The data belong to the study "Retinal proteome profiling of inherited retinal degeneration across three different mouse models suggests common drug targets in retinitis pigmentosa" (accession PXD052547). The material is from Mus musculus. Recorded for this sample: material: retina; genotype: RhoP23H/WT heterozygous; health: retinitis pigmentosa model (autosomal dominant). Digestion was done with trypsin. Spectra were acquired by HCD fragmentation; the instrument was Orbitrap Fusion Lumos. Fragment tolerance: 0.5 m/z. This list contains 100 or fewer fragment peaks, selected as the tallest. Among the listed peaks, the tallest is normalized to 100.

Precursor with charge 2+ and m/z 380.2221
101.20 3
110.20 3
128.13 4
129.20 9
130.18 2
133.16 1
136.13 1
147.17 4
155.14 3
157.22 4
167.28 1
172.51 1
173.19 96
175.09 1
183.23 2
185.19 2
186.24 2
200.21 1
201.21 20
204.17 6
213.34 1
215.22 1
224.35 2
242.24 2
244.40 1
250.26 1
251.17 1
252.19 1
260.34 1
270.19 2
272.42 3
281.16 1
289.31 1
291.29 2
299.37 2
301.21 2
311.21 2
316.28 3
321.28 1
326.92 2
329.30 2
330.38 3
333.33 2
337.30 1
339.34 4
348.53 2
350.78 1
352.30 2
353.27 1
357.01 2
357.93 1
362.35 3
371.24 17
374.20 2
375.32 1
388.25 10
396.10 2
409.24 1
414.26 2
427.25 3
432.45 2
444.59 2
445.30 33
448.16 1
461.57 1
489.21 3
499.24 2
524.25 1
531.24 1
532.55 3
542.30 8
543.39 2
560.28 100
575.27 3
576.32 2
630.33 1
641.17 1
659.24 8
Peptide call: KAVQEGK (more likely than not) or AQVSQVK (less likely)
Observed mass: 758.430 Da
Explained peaks for the leading candidate: 147.17: y1; 204.17: y2; 333.33: y3; 560.28: y5; 427.25: b4; 129.20: y1-H2O; 542.30: y5-H2O; 101.20: a1; 371.24: p-H2O^2; 543.39: y5-H2O 13C